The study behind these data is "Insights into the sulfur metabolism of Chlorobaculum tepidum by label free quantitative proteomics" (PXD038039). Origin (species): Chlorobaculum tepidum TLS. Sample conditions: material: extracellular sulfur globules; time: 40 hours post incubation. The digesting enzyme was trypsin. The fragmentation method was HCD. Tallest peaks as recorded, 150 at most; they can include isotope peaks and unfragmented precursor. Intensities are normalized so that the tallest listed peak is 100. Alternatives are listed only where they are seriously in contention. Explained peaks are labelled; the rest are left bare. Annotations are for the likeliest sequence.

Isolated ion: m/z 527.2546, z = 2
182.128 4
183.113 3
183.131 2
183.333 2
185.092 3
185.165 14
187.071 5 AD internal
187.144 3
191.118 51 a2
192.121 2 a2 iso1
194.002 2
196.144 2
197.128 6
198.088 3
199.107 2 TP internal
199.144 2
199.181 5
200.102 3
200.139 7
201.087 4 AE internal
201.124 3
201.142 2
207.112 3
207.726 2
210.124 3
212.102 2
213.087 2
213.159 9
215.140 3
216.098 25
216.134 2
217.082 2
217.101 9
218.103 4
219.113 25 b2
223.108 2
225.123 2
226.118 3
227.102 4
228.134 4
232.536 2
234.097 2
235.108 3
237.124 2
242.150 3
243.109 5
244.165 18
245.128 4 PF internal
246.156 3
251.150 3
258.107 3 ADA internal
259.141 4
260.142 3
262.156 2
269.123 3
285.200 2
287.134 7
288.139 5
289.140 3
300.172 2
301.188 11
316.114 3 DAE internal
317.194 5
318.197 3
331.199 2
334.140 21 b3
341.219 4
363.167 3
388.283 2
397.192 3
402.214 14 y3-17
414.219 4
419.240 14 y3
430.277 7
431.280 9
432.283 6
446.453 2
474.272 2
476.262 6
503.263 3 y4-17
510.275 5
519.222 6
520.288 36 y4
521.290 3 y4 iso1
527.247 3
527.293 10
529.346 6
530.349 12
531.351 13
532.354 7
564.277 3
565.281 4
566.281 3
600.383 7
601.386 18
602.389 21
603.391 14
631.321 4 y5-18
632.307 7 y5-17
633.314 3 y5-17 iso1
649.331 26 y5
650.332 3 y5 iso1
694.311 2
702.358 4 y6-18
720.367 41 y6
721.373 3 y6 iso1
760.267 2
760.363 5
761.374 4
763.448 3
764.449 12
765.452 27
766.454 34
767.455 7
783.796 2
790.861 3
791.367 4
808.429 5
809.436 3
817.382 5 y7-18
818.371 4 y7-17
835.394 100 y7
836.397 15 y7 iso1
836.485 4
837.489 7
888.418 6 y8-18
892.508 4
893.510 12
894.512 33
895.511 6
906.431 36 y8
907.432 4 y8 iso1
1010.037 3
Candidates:
1) FADAETPFR: 99%
Chemical formula: C48H68N12O15; Share of listed intensity explained: 43%; Cleavages seen: 6 of 8; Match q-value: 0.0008; Protein match: Protease IV (sppA, Q8KBY8); Residues: 435-443; Taxon: Chlorobaculum tepidum; Measured neutral mass: 1052.495 Da; Residues whose order the peaks leave open: P7-R9